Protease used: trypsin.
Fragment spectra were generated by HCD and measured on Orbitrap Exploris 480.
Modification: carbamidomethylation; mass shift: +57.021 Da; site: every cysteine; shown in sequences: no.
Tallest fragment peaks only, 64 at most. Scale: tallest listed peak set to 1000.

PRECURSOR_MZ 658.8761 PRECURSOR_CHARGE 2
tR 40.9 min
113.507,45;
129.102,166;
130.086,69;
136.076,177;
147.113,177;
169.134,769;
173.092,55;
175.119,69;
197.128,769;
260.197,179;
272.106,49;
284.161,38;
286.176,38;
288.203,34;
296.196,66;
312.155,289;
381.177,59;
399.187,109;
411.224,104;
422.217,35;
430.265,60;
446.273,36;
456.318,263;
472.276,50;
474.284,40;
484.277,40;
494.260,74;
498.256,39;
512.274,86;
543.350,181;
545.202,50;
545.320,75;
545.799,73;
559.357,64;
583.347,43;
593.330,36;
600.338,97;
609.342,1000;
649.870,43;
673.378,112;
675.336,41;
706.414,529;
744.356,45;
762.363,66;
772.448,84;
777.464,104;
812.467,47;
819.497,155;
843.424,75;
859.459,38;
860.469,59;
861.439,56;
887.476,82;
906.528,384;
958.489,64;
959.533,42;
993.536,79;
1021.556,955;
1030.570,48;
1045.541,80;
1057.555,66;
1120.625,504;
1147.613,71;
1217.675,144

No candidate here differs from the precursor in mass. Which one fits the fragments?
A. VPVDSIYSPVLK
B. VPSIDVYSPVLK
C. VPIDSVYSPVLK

(A)

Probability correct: 99%
Annotation: 129.102 [y1-H2O] | 130.086 [y1-NH3] | 136.076 [immonium Y] | 147.113 [y1] | 169.134 [a2] | 197.128 [b2] | 260.197 [y2] | 284.161 [SPV internal] | 296.196 [b3] | 312.155 [PVD internal] | 399.187 [PVDS internal] | 411.224 [b4] | 456.318 [y4] | 498.256 [b5] | 512.274 [PVDSI internal] | 543.350 [y5] | 593.330 [b6-H2O] | 600.338 [y11-H2O++] | 609.342 [y11++] | 649.870 [precursor-H2O++] | 675.336 [PVDSIY internal] | 706.414 [y6] | 819.497 [y7] | 843.424 [b8-H2O] | 861.439 [b8] | 906.528 [y8] | 958.489 [b9] | 1021.556 [y9] | 1057.555 [b10] | 1120.625 [y10] | 1217.675 [y11]